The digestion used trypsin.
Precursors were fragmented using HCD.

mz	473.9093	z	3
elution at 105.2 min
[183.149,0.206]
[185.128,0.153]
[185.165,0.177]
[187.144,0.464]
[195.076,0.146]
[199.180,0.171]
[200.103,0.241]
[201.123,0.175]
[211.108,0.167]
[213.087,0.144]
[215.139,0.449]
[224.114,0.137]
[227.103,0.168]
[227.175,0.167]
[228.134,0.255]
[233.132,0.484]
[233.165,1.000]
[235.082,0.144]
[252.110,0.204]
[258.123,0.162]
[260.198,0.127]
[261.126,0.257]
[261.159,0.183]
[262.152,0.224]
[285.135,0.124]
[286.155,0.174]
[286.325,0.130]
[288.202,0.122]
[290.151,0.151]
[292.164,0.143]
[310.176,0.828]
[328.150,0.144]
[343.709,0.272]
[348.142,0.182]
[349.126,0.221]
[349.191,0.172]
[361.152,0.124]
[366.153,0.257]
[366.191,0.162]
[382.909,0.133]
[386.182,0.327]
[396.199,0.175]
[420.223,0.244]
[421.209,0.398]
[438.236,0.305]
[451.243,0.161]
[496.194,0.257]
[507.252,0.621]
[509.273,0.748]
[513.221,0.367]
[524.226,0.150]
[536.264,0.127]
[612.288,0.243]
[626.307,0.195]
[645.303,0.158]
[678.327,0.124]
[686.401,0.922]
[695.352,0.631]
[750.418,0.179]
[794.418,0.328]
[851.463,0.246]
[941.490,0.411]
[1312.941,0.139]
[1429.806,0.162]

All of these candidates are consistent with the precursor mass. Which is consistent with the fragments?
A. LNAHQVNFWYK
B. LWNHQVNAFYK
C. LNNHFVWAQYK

C, namely LNNHFVWAQYK.

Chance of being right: 99%
Fragment matches: 211.108 [b2-NH3]; 228.134 [b2]; 292.164 [y2-H2O]; 310.176 [y2]; 366.153 [int(NNH)]; 386.182 [int(WAQ)]; 420.223 [y3-H2O]; 421.209 [y3-NH3]; 438.236 [y3]; 509.273 [y4]; 513.221 [int(NNHF)]; 626.307 [b5]; 645.303 [y10-NH3++]; 678.327 [y5-NH3]; 695.352 [y5]; 794.418 [y6]; 941.490 [y7]